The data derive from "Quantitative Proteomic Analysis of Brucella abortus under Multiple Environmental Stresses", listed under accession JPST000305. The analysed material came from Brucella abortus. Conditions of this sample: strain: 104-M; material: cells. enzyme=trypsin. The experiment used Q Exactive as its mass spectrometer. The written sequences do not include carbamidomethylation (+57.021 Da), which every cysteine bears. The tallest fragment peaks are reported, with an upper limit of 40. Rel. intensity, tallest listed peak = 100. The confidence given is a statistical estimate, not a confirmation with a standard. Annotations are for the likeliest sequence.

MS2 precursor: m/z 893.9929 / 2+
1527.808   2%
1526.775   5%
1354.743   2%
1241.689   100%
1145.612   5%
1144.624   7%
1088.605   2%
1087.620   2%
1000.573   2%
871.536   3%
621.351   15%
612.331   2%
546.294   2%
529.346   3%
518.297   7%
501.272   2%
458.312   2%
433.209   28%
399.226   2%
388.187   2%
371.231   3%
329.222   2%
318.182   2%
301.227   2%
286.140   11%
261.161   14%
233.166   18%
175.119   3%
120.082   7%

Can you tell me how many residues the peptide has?
17 amino acid residues.

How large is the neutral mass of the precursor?
1785.971 Da, the result of (m/z minus 1.00728) times 2.

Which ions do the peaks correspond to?
  175.119 y1 +R
  458.312 y4 +VAL
  529.346 y5 +A
  871.536 y8 +TQI
  1000.573 y9 +E
  1087.620 y10 +S
  1144.624 y11 +G
  1241.689 y12 +P
  621.351 y12²⁺
  261.161 b2 +FL
  318.182 b3 +G
  433.209 b4 +D
  546.294 b5 +I
  612.331 y12-H2O²⁺
  233.166 a2
  518.297 a5
  286.140 internal-LGD
  399.226 internal-LGDI
  120.082 imm(F)

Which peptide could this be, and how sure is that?
FLGDIPGSETQIAVALR
How sure: secure

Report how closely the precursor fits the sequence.
m/z (calc) = 893.9885; error = +4.9 ppm.

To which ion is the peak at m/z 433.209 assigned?
The peak at m/z 433.209 is the ion b4, which here means the first 4 residues (FLGD), charge 1+.

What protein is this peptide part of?
Amino acid ABC transporter, periplasmic amino acid-binding protein (BruAb2_0594, Q578C7), residues 205 to 221.